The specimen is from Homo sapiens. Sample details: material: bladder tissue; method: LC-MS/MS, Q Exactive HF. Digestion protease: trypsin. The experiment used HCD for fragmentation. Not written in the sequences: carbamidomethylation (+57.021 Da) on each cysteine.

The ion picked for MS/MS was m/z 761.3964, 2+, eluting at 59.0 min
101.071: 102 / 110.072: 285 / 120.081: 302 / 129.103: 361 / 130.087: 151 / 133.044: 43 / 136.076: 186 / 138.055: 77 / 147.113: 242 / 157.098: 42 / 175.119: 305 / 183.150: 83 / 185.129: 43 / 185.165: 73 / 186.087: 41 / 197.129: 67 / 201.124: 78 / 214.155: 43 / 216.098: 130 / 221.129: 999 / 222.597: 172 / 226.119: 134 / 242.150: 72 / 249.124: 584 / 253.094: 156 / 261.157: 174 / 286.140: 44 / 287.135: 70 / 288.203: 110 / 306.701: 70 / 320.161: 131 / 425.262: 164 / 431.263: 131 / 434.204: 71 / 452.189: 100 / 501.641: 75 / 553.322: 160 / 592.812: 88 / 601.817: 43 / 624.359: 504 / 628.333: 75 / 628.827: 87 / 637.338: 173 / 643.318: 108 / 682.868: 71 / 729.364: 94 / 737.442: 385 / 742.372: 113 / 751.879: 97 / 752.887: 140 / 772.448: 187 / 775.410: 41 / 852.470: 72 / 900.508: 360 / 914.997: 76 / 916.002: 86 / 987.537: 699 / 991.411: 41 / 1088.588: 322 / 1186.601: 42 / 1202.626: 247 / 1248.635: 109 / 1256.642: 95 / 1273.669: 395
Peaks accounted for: {"101.071": "imm(Q)", "110.072": "imm(H)", "120.081": "imm(F)", "136.076": "imm(Y)", "175.119": "y1", "185.129": "internal LA", "186.087": "internal AN", "216.098": "internal NT", "221.129": "a2", "249.124": "b2", "287.135": "internal ANT", "288.203": "y2", "320.161": "b3", "425.262": "y3", "434.204": "b4", "553.322": "y4", "592.812": "y10-18^2", "601.817": "y10^2", "624.359": "y5", "628.333": "y11-18^2", "628.827": "y11-17^2", "637.338": "y11^2", "737.442": "y6", "752.887": "prec-17^2", "900.508": "y7", "987.537": "y8", "1088.588": "y9", "1202.626": "y10", "1256.642": "y11-17", "1273.669": "y11"}
Peptide candidates:
#1 TFANTSYLAQHLR (near certain)
Elemental formula: C68H104N20O20
Cleavages seen: 11 of 12
Source protein: Zinc finger protein 384 (ZNF384, Q8TF68)
Location: 325-337
Species: Homo sapiens
Precursor neutral mass: 1520.778 Da
Probably mixed in: AQHDPLLTGVSSSTNPFRPQK, charge 3, m/z 760.73; its peaks: y1 147.113, b4 452.189, y6 772.448, b7 775.410, y11 1248.635